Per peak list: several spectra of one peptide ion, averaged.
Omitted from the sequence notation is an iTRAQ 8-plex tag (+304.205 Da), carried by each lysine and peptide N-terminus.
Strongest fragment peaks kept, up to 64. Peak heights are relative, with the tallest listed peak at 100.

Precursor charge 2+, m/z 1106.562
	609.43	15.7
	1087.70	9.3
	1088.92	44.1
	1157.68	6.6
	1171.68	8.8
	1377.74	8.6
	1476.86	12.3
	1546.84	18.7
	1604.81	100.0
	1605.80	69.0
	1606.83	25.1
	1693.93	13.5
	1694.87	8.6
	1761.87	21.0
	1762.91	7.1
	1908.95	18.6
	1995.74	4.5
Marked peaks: 1604.81 = y16, 1546.84 = b13, 1693.93 = b14 +F, 1605.80 = y16 M+1, 1694.87 = b14 M+1
Proposed sequence: FGVPMGYGGPHAAFLATSQ
Estimated probability: 60%

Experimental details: Taxon: Arabidopsis thaliana. Fragment ions were generated by CID. Fragments were measured at unit resolution, so match them within 0.5 m/z.